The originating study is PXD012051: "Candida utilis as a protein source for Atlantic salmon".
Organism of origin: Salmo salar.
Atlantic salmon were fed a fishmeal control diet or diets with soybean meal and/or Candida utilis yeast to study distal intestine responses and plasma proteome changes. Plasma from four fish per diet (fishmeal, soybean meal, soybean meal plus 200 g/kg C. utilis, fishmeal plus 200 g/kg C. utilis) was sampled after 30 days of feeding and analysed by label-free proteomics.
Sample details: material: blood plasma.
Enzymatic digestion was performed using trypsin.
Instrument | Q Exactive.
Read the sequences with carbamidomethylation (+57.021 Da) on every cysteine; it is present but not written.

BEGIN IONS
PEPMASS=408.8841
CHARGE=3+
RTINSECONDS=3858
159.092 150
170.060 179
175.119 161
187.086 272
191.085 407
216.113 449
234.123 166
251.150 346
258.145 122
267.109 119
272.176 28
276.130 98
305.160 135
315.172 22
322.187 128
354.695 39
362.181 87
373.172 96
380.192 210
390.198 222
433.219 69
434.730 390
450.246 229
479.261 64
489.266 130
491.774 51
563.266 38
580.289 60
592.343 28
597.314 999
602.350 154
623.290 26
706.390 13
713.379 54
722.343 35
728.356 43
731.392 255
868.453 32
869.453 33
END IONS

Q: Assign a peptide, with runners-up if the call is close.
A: GWLHELVNEK
Match probability: 99%

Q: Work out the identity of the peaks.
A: 159.092 (immonium W); 187.086 (y3-NH3++); 216.113 (a2); 258.145 (y2-H2O); 362.181 (internal-LHE-H2O); 373.172 (y3-NH3); 380.192 (internal-LHE); 390.198 (y3); 434.730 (y7++); 479.261 (internal-HELV); 489.266 (y4); 602.350 (y5); 623.290 (b5); 713.379 (y6-H2O); 731.392 (y6); 868.453 (y7); 869.453 (y7 isotope)

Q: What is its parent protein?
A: C type lectin receptor B isoform X1 (LOC100136447, A0ABM3ERE1), residues 116 to 125 (other genes whose proteins hold it: 1).

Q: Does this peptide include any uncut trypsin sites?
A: No site was missed.

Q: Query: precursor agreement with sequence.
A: The deviation from the calculated m/z of 408.8839 is +0.5 ppm.

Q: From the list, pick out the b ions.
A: b5.